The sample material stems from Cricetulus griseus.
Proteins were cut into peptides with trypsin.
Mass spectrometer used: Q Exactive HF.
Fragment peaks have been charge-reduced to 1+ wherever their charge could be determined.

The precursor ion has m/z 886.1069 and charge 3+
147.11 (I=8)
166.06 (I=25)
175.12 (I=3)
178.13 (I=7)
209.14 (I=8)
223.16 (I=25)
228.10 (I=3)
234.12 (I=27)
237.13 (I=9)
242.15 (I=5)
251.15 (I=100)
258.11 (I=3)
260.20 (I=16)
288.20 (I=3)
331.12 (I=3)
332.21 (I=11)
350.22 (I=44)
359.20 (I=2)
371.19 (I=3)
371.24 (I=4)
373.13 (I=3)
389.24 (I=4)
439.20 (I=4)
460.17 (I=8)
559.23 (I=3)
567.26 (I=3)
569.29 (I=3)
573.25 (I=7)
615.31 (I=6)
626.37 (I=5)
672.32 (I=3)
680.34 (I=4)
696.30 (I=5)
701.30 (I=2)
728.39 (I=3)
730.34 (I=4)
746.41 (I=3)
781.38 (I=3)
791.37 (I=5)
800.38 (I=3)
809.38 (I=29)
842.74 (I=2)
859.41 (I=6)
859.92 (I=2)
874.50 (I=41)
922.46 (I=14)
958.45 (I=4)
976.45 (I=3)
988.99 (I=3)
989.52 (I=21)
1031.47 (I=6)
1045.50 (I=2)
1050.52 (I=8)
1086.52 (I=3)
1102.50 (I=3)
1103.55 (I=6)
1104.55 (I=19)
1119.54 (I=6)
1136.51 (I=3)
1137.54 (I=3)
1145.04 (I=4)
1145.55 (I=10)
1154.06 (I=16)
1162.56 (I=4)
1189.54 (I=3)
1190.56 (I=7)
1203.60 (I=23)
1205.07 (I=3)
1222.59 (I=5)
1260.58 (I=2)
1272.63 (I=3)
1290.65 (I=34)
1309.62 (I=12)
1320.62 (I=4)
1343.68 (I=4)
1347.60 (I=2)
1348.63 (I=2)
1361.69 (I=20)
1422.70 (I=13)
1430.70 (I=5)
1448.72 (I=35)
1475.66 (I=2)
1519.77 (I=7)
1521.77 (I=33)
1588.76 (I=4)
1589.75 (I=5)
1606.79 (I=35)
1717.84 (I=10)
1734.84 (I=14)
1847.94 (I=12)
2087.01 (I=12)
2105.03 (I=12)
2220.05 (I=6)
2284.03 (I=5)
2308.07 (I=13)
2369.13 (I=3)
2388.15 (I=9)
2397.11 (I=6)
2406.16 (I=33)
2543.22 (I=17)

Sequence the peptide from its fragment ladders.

For the precursor at m/z 886.1069 in charge state 3+, the neutral mass is 2655.299 Da.

The y series goes from the C-terminus, and its starting value is water plus a proton (19.018):
y1 147.11: +128.09 = K
y2 260.20: +113.09 = L/I
y3 389.24: +129.04 = E
y ion 874.50: +485.26 = a stretch that the mass alone does not identify
y ion 989.52: +115.02 = D
y ion 1104.55: +115.03 = D
y ion 1290.65: +186.10 = a gap that may be S + V (this step gives no order)
y ion 1361.69: +71.04 = A
y ion 1448.72: +87.03 = S
y ion 1519.77: +71.05 = A
y ion 1606.79: +87.02 = S
y ion 1734.84: +128.05 = Q
y ion 1847.94: +113.10 = L/I
y ion 2105.03: +257.09 = a gap that may be C(+57.02) + P, or E + Q (this step gives no order)
y ion 2220.05: +115.02 = D
y ion 2406.16: +186.11 = a gap that may be S + V (this step gives no order)
y ion 2543.22: +137.06 = H
Last y -> MH+ (whole peptide): 113.09 = L/I

Series: b; read from: N-terminus; start: a proton (1.007):
b2 251.15: +250.14 = a gap that may be H + L/I (this step gives no order)
b3 350.22: +99.07 = V
b ion 680.34: +330.12 = a stretch that the mass alone does not identify
b ion 809.38: +129.04 = E
b ion 922.46: +113.08 = L/I
b ion 1050.52: +128.06 = Q
b ion 2397.11: +1346.59 = a stretch that the mass alone does not identify
Mass difference, last b ion to MH+ minus H2O: 241.19 = a gap that may be K + L/I (this step gives no order)

From b 350.22, y 2220.05 and the neutral mass: 87.04 = S
From b 680.34, y 2105.03 and the neutral mass: 128.06 = Q

That gives LHVSDQELQSASA<gap 186.10>DD<gap 485.26>ELK; these steps do not settle the rest. Mass does not tell L from I, so L stands for either.

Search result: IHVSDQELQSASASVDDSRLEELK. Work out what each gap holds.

SV accounts for the 186.10 gap (calc. 186.100).
SRLE accounts for the 485.26 gap (calc. 485.260).
Total: 2655.299 Da calculated, 2655.299 Da from the precursor.

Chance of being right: 0.99
Annotation: y1 (147.11) | internal HV-CO (209.14) | a2 (223.16) | internal HV (237.13) | internal LQ (242.15) | b2 (251.15) | internal QE (258.11) | y2 (260.20) | internal SDQ (331.12) | b3-H2O (332.21) | b3 (350.22) | internal QEL (371.19) | internal DQE (373.13) | y3 (389.24) | internal HVSD (439.20) | internal SDQE (460.17) | b10++ (569.29) | b6 (680.34) | b7-H2O (791.37) | b7 (809.38) | y16-NH3++ (859.41) | y7 (874.50) | b8 (922.46) | y18++ (988.99) | y8 (989.52) | b9 (1050.52) | y9 (1104.55) | b10-H2O (1119.54) | y21-H2O++ (1145.04) | y21-H2O++ iso1 (1145.55) | y21++ (1154.06) | y11-H2O (1272.63) | y11 (1290.65) | y12-H2O (1343.68) | y12 (1361.69) | y13-H2O (1430.70) | y13 (1448.72) | y14 (1519.77) | y15 (1606.79) | y16-NH3 (1717.84) | y16 (1734.84) | y17 (1847.94) | y19-H2O (2087.01) | y19 (2105.03) | y20 (2220.05) | a22 (2369.13) | y22-H2O (2388.15) | b22 (2397.11) | y22 (2406.16) | y23 (2543.22)